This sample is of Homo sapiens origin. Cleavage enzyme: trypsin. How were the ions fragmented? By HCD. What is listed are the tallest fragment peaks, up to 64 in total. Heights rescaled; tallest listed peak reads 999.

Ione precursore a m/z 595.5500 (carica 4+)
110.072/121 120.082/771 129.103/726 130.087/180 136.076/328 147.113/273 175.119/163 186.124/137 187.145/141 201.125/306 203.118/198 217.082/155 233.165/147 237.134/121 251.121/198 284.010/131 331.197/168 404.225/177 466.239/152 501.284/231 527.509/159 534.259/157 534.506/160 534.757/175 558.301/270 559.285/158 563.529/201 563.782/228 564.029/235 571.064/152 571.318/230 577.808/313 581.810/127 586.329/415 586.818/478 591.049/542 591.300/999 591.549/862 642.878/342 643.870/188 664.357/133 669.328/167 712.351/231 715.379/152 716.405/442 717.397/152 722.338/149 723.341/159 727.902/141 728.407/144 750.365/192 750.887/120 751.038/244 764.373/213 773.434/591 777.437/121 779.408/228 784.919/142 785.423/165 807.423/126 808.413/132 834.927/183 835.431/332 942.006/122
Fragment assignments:
mz,ion
120.08,F immonium
175.12,y1
404.23,y4
501.28,y5
558.30,y6
577.81,y12-NH3^2
586.33,y12^2
591.05,precursor-H2O^4
591.30,precursor-NH3^4
591.55,precursor-NH3^4+i
642.88,y13^2
716.41,y14^2
728.41,y8
751.04,y22^3
773.43,y15^2
Sequences that fit:
#1 QDDTSSSINFLTRVSGIGPSAAR	90%
PTMs: none; Chemical formula: C99H163N31O37; Monoisotopic mass: 2378.1826 Da; Explained intensity: 41%; Taxon: Homo sapiens; Measured neutral mass: 2378.171 Da; Residues whose order the peaks leave open: D2-I8, T12-S15, G16-I17, S20-A22